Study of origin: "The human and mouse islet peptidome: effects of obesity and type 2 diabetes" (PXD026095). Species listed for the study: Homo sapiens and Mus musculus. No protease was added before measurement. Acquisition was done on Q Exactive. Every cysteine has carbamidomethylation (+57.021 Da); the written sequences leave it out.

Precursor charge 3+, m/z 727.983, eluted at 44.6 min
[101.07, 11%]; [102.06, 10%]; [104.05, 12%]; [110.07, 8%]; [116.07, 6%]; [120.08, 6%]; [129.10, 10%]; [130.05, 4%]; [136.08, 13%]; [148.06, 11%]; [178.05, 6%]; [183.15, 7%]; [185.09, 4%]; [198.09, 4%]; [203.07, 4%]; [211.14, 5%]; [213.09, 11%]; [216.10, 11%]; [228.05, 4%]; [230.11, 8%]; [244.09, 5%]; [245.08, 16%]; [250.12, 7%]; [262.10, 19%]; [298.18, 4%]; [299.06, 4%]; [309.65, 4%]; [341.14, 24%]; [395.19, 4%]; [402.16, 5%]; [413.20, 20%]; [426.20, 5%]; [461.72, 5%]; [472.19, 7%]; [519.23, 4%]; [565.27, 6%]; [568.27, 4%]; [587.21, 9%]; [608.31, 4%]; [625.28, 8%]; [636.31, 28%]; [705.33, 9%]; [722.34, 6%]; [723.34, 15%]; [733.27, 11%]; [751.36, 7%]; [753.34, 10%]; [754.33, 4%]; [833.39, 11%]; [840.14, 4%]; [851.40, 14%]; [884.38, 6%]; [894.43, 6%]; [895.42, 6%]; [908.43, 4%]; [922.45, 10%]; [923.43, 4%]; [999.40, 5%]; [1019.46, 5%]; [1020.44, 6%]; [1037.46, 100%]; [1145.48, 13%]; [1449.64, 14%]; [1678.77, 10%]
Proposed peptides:
1. SRSFSASQADPLSDPDQMNE - 0.90
Elemental formula: C88H136N26O37S; Calculated mass: 2180.9280 Da; Matched intensity: 74%; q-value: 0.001; Protein match: Pro-glucagon (GCG, P01275); Order not shown by the fragments: S1-S5, P11-D14, P15-M18
Explained peaks: 148.06 (y1), 262.10 (y2), 733.27 (y6), 1145.48 (y10), 565.27 (b5), 636.31 (b6), 723.34 (b7), 851.40 (b8), 426.20 (b8 2+), 461.72 (b9 2+), 1037.46 (b10), 519.23 (b10 2+), 1449.64 (b14), 130.05 (y1-H2O), 244.09 (y2-H2O), 245.08 (y2-NH3), 309.65 (b6-H2O 2+), 705.33 (b7-H2O), 833.39 (b8-H2O), 1019.46 (b10-H2O), 1020.44 (b10-NH3), 608.31 (a6), 183.15 (int(PL-CO)), 185.09 (int(DP-CO)), 198.09 (int(SQ-H2O)), 203.07 (int(SD)), 211.14 (int(PL)), 213.09 (int(DP)), 216.10 (int(SQ)), 298.18 (int(PLS)), 341.14 (int(PDQ)), 402.16 (int(SQAD)), 413.20 (int(DPLS)), 472.19 (int(PDQM)), 625.28 (int(PLSDPD)), 101.07 (immonium Q), 102.06 (immonium E), 104.05 (immonium M), 120.08 (immonium F)